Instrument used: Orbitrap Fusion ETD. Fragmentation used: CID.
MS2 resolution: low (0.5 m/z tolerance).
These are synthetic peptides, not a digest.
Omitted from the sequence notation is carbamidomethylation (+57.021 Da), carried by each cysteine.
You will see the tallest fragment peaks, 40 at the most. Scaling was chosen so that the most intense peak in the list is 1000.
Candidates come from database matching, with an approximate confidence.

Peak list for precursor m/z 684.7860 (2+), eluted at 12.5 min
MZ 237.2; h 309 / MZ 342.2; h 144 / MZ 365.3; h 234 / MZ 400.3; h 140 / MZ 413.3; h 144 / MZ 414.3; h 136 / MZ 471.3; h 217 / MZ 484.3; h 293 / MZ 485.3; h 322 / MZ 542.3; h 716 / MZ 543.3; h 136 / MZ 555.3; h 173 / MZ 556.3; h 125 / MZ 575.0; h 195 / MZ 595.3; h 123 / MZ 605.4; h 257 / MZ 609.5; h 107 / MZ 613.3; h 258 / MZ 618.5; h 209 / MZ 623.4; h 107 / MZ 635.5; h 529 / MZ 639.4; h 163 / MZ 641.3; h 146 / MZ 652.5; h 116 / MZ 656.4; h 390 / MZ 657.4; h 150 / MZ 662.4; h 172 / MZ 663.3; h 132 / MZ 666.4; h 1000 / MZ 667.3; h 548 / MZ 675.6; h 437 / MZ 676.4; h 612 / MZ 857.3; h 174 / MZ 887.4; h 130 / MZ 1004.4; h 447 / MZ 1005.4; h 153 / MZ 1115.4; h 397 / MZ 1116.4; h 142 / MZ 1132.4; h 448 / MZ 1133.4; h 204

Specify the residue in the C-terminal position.
D, that is, aspartate.

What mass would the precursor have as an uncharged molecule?
1367.557 Da, from (m/z − 1.00728) × 2.

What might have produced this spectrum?
VHQFCSKTCSD
Reliability: 0.99

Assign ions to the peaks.
y7 at 857.3, y8 at 1004.4, y9 at 1132.4, y10^2 at 635.5, b2 at 237.2, b3 at 365.3, b7 at 887.4, b9^2 at 575.0, b10^2 at 618.5, y9-NH3 at 1115.4, a4 at 484.3, prec-H2O^2 at 675.6, y8 isotope at 1005.4, y9-NH3 isotope at 1116.4, y9 isotope at 1133.4

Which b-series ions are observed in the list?
b2, b3, b7, b9 and b10.

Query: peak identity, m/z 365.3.
What appears at m/z 365.3 is b3, namely the first 3 residues (VHQ), charge 1+.

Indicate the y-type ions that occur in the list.
y7, y8, y9 and y10.